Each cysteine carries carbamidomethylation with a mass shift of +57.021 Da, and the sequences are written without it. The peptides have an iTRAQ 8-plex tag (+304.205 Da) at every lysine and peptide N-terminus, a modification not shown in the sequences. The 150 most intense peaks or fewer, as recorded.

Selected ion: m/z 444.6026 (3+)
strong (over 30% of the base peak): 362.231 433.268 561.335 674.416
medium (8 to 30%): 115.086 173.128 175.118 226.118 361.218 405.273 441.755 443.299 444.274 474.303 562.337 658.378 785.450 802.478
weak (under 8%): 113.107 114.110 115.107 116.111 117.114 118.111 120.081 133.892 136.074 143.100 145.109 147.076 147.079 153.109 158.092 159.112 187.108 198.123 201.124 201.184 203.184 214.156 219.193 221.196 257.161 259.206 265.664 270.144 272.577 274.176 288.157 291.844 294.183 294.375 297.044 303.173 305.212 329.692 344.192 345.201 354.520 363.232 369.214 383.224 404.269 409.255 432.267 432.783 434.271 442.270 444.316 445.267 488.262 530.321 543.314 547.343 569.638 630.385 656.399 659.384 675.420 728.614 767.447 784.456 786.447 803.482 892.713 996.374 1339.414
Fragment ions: 175.118 is y1, 361.218 is y3, 474.303 is y4, 561.335 is y5, 674.416 is y6, 802.478 is y7, 362.231 is b1, 433.268 is b2, 530.321 is b3, 658.378 is b4, 158.092 is y1-17, 257.161 is y2-17, 344.192 is y3-17, 656.399 is y6-18, 784.456 is y7-18, 785.450 is y7-17, 441.755 is y8-17^2, 405.273 is a2, 630.385 is a4, 159.112 is internal SV-28, 173.128 is internal LS-28, 187.108 is internal SV, 198.123 is internal PQ-28, 201.124 is internal LS, 226.118 is internal PQ, 305.212 is tag ion, 113.107 is tag reporter, 114.110 is tag reporter, 115.107 is tag reporter, 116.111 is tag reporter, 117.114 is tag reporter, 118.111 is tag reporter, 363.232 is b1 13C, 434.271 is b2 13C, 562.337 is y5 13C, 659.384 is b4 13C, 675.420 is y6 13C, 786.447 is y7-17 13C, 803.482 is y7 13C
Match: GAPQLSISVR
Match confidence: very high, 99%
Also possible: none
Chemical formula: C51[13C]7H102N17[15N]O17; Calculated mass: 1330.7876 Da; Mass error: -1.2 ppm; Intensity explained: 80%; Bond coverage: 8 of 9; From protein: Uncharacterized protein (PHATRDRAFT_49286, B7GA37); Protein positions: 58-67; Taxon: Phaeodactylum tricornutum; Neutral mass: 1330.786 Da; Peptide ends: one end was not made by the enzyme; Stretches of unproven order: S8-V9

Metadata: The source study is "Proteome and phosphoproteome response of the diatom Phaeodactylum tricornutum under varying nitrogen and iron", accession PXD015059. This sample is of Phaeodactylum tricornutum origin. Conditions of this sample: material: cells. Protein digestion was performed with trypsin. MS instrument: LTQ Orbitrap Velos.